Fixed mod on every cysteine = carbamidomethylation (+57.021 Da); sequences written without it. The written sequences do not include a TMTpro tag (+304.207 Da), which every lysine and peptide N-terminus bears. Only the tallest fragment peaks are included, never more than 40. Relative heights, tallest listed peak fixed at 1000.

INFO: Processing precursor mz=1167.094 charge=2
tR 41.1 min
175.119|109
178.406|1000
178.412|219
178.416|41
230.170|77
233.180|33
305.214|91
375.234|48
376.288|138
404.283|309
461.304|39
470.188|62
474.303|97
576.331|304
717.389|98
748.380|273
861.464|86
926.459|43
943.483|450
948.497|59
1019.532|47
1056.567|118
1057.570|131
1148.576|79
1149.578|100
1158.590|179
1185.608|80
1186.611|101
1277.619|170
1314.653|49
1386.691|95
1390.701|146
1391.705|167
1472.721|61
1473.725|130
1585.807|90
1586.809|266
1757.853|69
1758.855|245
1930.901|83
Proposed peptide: VGDGDLSAEEIPENEVSLR (99%)
PTMs: only the fixed ones; Elemental formula: C92[13C]7H162N24[15N]2O38; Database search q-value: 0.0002; Organism: Homo sapiens
Interpreted peaks: 175.119 y1, 305.214 intact tag, 375.234 y3, 376.288 a1, 404.283 b1, 461.304 b2, 470.188 int PENE, 474.303 y4, 576.331 b3, 717.389 y6, 748.380 b5, 861.464 b6, 926.459 y8-17, 943.483 y8, 948.497 b7, 1019.532 b8, 1056.567 y9, 1057.570 y9 M+1, 1148.576 b9, 1149.578 b9 M+1, 1185.608 y10, 1186.611 y10 M+1, 1277.619 b10, 1314.653 y11, 1390.701 b11, 1391.705 b11 M+1, 1472.721 y13, 1585.807 y14, 1757.853 y16

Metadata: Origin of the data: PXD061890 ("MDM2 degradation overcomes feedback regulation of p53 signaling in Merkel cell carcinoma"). Taxon: Homo sapiens. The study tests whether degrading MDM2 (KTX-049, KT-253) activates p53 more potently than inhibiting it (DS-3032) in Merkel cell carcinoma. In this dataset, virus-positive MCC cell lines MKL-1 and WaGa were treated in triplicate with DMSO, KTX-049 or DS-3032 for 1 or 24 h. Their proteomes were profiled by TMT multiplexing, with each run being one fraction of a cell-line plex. Enzyme: trypsin. Acquired on Orbitrap Fusion Lumos with HCD.